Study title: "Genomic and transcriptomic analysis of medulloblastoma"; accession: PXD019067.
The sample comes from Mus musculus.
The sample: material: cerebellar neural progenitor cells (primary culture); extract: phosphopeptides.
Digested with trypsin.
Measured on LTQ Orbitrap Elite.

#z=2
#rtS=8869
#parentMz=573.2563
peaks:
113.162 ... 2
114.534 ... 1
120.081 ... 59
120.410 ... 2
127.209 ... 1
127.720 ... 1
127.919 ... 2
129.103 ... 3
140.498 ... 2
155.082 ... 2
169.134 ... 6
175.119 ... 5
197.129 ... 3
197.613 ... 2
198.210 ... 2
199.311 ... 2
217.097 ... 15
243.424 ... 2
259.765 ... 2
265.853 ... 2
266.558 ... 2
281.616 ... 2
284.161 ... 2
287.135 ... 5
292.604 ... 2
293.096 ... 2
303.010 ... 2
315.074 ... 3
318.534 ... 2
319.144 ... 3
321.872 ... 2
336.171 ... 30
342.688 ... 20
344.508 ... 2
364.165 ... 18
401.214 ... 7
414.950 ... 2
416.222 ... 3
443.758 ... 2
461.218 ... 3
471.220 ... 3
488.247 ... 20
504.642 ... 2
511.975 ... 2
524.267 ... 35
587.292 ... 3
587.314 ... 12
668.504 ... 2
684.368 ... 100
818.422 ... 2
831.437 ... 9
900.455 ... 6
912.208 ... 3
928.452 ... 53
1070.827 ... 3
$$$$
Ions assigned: y6 = 684.368, immonium F = 120.081, parent-H3PO4(2+) = 524.267, y4 = 488.247, y6(2+) = 342.688, b3-H3PO4 = 364.165, b2-H3PO4 = 217.097, y5 = 587.314, y7 = 831.437, y3 = 401.214, internal PV-CO = 169.134, y8-H3PO4 = 900.455, y2-NH3 = 287.135, y1 = 175.119, y7(2+) = 416.222, b2 = 315.074, b4-H3PO4 = 461.218, internal PV = 197.129, y4-NH3 = 471.220, internal PVS = 284.161
Peptide: FS(+79.97)FPVSPER [secure]
Mods: phosphorylation on S2; Calculated mass: 1144.4954 Da; Precursor error: +2.3 ppm; Intensity explained: 69%; Backbone bonds with an ion: 6 of 8; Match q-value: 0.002; Protein match: Dapper homolog 3 (Dact3, Q0PHV7); Location: 5-13; Observed mass: 1144.498 Da